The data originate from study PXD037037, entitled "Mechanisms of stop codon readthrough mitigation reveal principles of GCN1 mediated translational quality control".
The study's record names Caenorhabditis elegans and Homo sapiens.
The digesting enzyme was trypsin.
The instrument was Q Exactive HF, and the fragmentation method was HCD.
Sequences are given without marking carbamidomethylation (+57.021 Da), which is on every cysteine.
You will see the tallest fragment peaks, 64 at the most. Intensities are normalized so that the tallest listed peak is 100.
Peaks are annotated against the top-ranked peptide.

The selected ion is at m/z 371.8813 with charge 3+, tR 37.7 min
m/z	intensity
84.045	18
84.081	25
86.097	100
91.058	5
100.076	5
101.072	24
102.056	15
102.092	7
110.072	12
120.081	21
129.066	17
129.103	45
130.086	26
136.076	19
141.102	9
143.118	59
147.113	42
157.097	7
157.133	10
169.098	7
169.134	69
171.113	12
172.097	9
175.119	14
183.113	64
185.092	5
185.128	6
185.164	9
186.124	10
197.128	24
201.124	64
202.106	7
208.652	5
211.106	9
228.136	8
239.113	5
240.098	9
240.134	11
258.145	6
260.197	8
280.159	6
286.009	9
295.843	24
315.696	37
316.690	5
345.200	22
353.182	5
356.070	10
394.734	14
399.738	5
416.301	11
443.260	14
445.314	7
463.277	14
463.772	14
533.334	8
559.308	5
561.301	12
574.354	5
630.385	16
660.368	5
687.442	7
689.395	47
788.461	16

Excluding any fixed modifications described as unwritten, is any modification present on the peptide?
No, none to report.

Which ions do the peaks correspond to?
147.113 [y1]; 416.301 [y3]; 208.652 [y3^2]; 316.690 [y5^2]; 689.395 [y6]; 345.200 [y6^2]; 788.461 [y7]; 394.734 [y7^2]; 443.260 [y8^2]; 295.843 [y8^3]; 129.103 [y1-18]; 130.086 [y1-17]; 211.106 [b2-18]; 102.056 [a1]; 201.124 [a2]; 84.045 [imm. E-18]; 84.081 [imm. K-17]; 86.097 [imm. L/I]

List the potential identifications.
1. EVPVGSEIRK (very strong, 98%)